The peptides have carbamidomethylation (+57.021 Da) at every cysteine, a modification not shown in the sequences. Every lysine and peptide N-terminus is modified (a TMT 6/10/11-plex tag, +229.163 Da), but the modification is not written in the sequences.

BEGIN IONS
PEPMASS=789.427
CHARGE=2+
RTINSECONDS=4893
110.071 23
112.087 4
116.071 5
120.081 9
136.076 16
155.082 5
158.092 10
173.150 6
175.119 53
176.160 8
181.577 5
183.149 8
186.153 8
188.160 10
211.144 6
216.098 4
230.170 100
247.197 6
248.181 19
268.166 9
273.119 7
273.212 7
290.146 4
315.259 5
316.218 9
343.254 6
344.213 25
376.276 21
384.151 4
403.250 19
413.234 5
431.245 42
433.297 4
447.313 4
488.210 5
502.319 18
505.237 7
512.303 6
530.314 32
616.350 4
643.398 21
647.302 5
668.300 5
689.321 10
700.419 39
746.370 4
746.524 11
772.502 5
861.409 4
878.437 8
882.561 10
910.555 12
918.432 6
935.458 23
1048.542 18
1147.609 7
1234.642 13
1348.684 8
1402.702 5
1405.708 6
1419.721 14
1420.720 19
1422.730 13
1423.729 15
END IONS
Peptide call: NSVLGPLYSQDR - 99%
PTMs: only the fixed ones
Calculated mass: 1576.8412 Da
Share of listed intensity explained: 67%
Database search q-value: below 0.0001
Organism: Mus musculus
Observed mass: 1576.839 Da
Order not shown by the fragments: P6-L7, S9-Q10
Assigned peaks: {"112.087": "imm R-NH3", "136.076": "imm Y", "155.082": "internal GP", "158.092": "y1-NH3", "175.119": "y1", "183.149": "internal PL-CO", "211.144": "internal PL", "216.098": "internal SQ", "230.170": "tag ion", "268.166": "internal LGP", "273.119": "y2-NH3", "290.146": "y2", "316.218": "a1", "344.213": "b1", "403.250": "a2", "413.234": "b2-H2O", "431.245": "b2", "488.210": "y4-NH3", "502.319": "a3", "505.237": "y4", "512.303": "b3-H2O", "530.314": "b3", "643.398": "b4", "668.300": "y5", "700.419": "b5", "861.409": "y7-NH3", "878.437": "y7", "882.561": "a7", "910.555": "b7", "918.432": "y8-NH3", "935.458": "y8", "1048.542": "y9", "1147.609": "y10", "1234.642": "y11"}

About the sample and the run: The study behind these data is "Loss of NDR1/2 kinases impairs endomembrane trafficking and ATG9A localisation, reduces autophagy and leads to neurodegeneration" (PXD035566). Sample from Mus musculus. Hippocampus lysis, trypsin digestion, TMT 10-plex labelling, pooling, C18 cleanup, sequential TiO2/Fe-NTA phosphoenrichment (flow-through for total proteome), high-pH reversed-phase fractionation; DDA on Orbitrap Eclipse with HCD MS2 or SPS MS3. Conditions of this sample: strain: C57BL/6J background; material: hippocampus; time: postnatal day 20; extract: total proteome (phospho-enrichment flow-through), high-pH reversed-phase fraction; tmt mix: 5 control and 5 Ndr1/2 double knockout hippocampi; fraction: high-pH fraction 4. Proteins were digested with trypsin. Mass spectrometer Orbitrap Eclipse, fragmentation HCD.